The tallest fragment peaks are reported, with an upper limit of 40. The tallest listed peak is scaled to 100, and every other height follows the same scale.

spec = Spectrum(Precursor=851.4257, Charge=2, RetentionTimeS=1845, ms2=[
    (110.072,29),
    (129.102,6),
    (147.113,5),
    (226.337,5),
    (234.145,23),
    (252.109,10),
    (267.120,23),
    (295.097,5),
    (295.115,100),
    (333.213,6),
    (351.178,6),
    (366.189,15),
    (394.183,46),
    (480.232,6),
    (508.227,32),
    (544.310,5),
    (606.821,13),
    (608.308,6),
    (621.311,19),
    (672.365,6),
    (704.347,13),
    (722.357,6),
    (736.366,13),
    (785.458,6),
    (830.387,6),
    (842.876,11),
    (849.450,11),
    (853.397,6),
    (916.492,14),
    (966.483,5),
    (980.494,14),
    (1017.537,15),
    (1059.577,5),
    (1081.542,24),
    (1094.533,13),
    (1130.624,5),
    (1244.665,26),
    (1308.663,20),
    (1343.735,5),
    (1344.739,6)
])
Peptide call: (+43.01)-GGHVNLTMLGAM(+15.99)QVSK (90%)
Calculated monoisotopic mass: 1700.8338 Da
Bond coverage: 11 of 15
Protein match: Succinyl-CoA:3-ketoacid coenzyme A transferase 1, mitochondrial (Oxct1, Q9D0K2)
Residues: 391-406
Species: Mus musculus
Precursor neutral mass: 1700.837 Da
Order taken from the database: G1-H3, G10-A11, M12-Q13
Identified fragments:
m/z 147.113: y1
m/z 234.145: y2
m/z 333.213: y3
m/z 608.308: y5
m/z 736.366: y7
m/z 849.450: y8
m/z 980.494: y9
m/z 1081.542: y10
m/z 1308.663: y12
m/z 295.115: b3
m/z 394.183: b4
m/z 508.227: b5
m/z 621.311: b6
m/z 722.357: b7
m/z 853.397: b8
m/z 966.483: b9
m/z 1094.533: b11
m/z 129.102: y1-H2O
m/z 544.310: y5-CH4SO
m/z 672.365: y7-CH4SO
m/z 916.492: y9-CH4SO
m/z 1017.537: y10-CH4SO
m/z 1130.624: y11-CH4SO
m/z 1244.665: y12-CH4SO
m/z 1343.735: y13-CH4SO
m/z 704.347: b7-H2O
m/z 267.120: a3
m/z 366.189: a4
m/z 480.232: a5
m/z 351.178: int HVN
m/z 110.072: imm. H
m/z 1344.739: y13-CH4SO 13C

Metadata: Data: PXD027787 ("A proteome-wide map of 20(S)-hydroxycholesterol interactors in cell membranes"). Organism of origin: Mus musculus. A biotinylated, photoreactive chemoproteomics probe mimicking the osteogenic oxysterol 20(S)-hydroxycholesterol was used to map its protein interactors in membranes of living mouse fibroblasts. Probe pulldowns with competition by 20(S)-hydroxycholesterol and related sterols were quantified by TMT multiplexing or label-free analysis. Conditions of this sample: strain: NIH3T3; material: cell lysate; extract: biotinylated 20(S)-hydroxycholesterol probe pulldown. Enzymatic digestion was performed using trypsin. Method used for fragmentation: HCD.